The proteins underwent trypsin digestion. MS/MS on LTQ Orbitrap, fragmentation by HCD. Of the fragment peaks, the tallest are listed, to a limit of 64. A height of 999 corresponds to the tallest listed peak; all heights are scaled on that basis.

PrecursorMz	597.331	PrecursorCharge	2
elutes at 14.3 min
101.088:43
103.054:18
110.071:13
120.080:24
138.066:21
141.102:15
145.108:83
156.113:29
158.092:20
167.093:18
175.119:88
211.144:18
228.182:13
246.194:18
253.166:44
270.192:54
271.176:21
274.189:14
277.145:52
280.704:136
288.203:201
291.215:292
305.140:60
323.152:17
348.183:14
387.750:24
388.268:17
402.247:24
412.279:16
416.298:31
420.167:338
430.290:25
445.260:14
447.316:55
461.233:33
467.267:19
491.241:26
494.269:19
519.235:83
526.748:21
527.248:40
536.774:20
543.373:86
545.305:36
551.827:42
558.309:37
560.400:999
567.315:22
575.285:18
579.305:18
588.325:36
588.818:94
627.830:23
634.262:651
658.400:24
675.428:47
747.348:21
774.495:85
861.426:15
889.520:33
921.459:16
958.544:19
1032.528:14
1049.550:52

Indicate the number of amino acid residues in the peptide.
Residue count: 7.

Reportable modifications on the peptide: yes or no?
Yes, modified as follows: an iTRAQ 4-plex tag on the N-terminus, carbamidomethylation on C1 and an iTRAQ 4-plex tag on K7.

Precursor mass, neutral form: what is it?
Neutral mass = 2 × (m/z − 1.00728) = 1192.647 Da.

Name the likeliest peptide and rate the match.
[iTRAQ4plex]-C[Carbamidomethyl]DVDIRK[iTRAQ4plex]
Match probability: 0.99

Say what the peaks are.
145.11: tag ion
270.19: IR internal
274.19: y1-NH3
277.15: a1
291.22: y1
305.14: b1
387.75: y5++
420.17: b2
430.29: y2-NH3
445.26: y6++
447.32: y2
491.24: a3
519.24: b3
543.37: y3-NH3
560.40: y3
588.33: parent-H2O++
588.82: parent-NH3++
634.26: b4
658.40: y4-NH3
675.43: y4
747.35: b5
774.50: y5
889.52: y6

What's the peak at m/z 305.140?
m/z 305.140 is due to b1, that is, the first residue (C), charge 1+.

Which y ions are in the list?
y1, y2, y3, y4, y5 and y6.